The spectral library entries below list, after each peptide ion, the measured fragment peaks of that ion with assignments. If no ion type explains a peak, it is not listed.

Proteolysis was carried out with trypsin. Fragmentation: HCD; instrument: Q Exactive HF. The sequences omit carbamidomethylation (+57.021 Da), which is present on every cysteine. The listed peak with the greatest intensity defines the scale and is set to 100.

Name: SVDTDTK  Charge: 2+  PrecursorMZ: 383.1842
(129.103; 13) (y1-18)
(130.087; 5) (y1-17)
(147.113; 8) (y1)
(159.113; 100) (a2)
(169.098; 1) (b2-18)
(187.108; 12) (b2)
(189.087; 4) (int(DT-28))
(199.072; 4) (int(DT-18))
(217.082; 6) (int(DT))
(230.150; 5) (y2-18)
(248.161; 24) (y2)
(302.134; 1) (b3)
(314.098; 4) (int(DTD-18))
(332.108; 3) (int(DTD))
(345.178; 2) (y3-18)
(363.189; 4) (y3)
(433.158; 2) (int(DTDT))
(446.225; 2) (y4-18)
(464.235; 6) (y4)
(561.253; 4) (y5-18)
(579.263; 28) (y5)
(678.330; 1) (y6)
Probability: 0.99

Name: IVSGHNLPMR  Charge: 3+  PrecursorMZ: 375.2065
(104.054; 4) (imm(M))
(110.072; 100) (imm(H))
(112.088; 4) (imm(R-17))
(127.051; 4) (int(SG-18))
(145.061; 5) (int(SG))
(158.093; 6) (y1-17)
(159.113; 7) (int(VS-28))
(167.093; 10) (int(GH-28))
(175.119; 38) (y1)
(185.165; 59) (a2)
(187.108; 21) (int(VS))
(195.088; 17) (int(GH))
(213.160; 10) (b2)
(252.110; 11) (int(HN))
(264.110; 13) (int(SGH-18))
(282.120; 22) (int(SGH))
(289.134; 4) (y2-17)
(306.159; 4) (y2)
(309.131; 5) (int(GHN))
(384.203; 47) (y6^2)
(386.186; 18) (y3-17)
(396.163; 17) (int(SGHN))
(403.213; 51) (y3)
(412.714; 18) (y7^2)
(447.225; 5) (y8-18^2)
(447.719; 9) (y8-17^2)
(456.230; 38) (y8^2)
(505.765; 13) (y9^2)
(516.297; 27) (y4)
(613.316; 6) (y5-17)
(630.341; 67) (y5)
(767.401; 6) (y6)
(824.423; 8) (y7)
(911.455; 8) (y8)
Probability: 0.99

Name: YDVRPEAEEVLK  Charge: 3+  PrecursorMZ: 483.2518
(102.055; 6) (imm(E))
(129.103; 12) (y1-18)
(130.086; 12) (y1-17)
(136.076; 100) (imm(Y))
(147.113; 19) (y1)
(242.186; 2) (y2-18)
(251.103; 6) (a2)
(256.176; 1) (int(VR))
(260.197; 11) (y2)
(279.097; 4) (b2)
(359.266; 2) (y3)
(371.206; 2) (int(DVR))
(488.310; 1) (y4)
(535.795; 3) (y9^2)
(576.325; 1) (y10-18^2)
(585.330; 21) (y10^2)
(633.839; 2) (y11-18^2)
(634.335; 2) (y11-17^2)
(642.844; 20) (y11^2)
(688.387; 1) (y6)
(914.487; 3) (y8)
(1089.484; 1) (b9)
Probability: 0.99

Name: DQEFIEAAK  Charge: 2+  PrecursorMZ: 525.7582
(102.056; 16) (imm(E))
(120.081; 43) (imm(F))
(129.103; 38) (y1-18)
(130.087; 14) (y1-17)
(147.113; 58) (y1)
(200.139; 9) (y2-18)
(201.124; 12) (y2-17)
(216.097; 16) (a2)
(218.150; 52) (y2)
(226.083; 27) (b2-18)
(227.067; 44) (b2-17)
(233.165; 18) (int(FI-28))
(243.134; 13) (int(IE))
(244.093; 100) (b2)
(249.122; 12) (int(EF-28))
(261.159; 13) (int(FI))
(277.118; 19) (int(EF))
(289.187; 72) (y3)
(314.172; 10) (int(IEA))
(356.109; 16) (b3-17)
(372.190; 9) (int(EFI-18))
(373.134; 21) (b3)
(390.201; 17) (int(EFI))
(400.220; 28) (y4-18)
(418.230; 65) (y4)
(459.237; 9) (y8-18^2)
(531.313; 45) (y5)
(678.384; 63) (y6)
(789.408; 15) (y7-18)
(807.425; 70) (y7)
(918.455; 8) (y8-17)
Probability: 0.99

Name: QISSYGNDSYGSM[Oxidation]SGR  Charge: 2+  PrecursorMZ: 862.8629
(101.072; 15) (a1)
(136.076; 35) (imm(Y))
(214.155; 100) (a2)
(224.139; 16) (b2-18)
(225.122; 10) (b2-17)
(242.149; 33) (b2)
(311.171; 14) (b3-18)
(319.170; 13) (y3)
(466.201; 14) (y4)
(610.260; 39) (y6)
(773.326; 10) (y7)
(853.851; 28) (precursor-18^2)
(860.358; 22) (y8)
(975.379; 11) (y9)
(1082.441; 29) (y11-64)
(1146.446; 58) (y11)
(1309.500; 13) (y12)
(1419.566; 51) (y14-64)
(1483.582; 52) (y14)
Probability: 0.99